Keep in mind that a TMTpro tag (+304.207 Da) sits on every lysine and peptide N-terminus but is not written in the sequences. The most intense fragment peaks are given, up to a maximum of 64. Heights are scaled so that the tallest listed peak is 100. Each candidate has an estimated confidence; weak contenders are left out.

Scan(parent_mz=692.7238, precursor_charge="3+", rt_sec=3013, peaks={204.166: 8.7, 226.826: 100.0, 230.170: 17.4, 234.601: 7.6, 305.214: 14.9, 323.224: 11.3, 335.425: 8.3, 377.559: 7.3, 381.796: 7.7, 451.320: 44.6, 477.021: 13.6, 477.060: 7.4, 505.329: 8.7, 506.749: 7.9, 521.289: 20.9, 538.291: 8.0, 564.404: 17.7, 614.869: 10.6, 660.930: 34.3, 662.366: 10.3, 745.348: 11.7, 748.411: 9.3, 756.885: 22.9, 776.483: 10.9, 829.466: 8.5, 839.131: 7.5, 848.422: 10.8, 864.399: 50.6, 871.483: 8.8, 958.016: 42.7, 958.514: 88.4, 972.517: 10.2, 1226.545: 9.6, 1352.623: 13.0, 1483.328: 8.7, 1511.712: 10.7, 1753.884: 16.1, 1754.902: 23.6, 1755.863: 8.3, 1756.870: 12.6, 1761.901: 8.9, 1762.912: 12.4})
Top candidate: DIEGEARPQPDIK [99%]
PTMs: only the fixed ones; Intensity explained: 19%; Bond coverage: 6 of 12; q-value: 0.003; Order not shown by the fragments: D1-E3, G4-E5, A6-R7, P8-Q9, P10-D11
Annotated peaks: {"y1 +K": 451.320, "y2 +I": 564.404, "y4 +PD": 776.483, "y8²⁺": 614.869, "b3 +DIE": 662.366, "b7²⁺": 538.291, "b11²⁺": 756.885, "a2": 505.329, "intact tag": 305.214}

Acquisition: The digestion used trypsin. Tandem mass spectra were obtained on Orbitrap Fusion Lumos.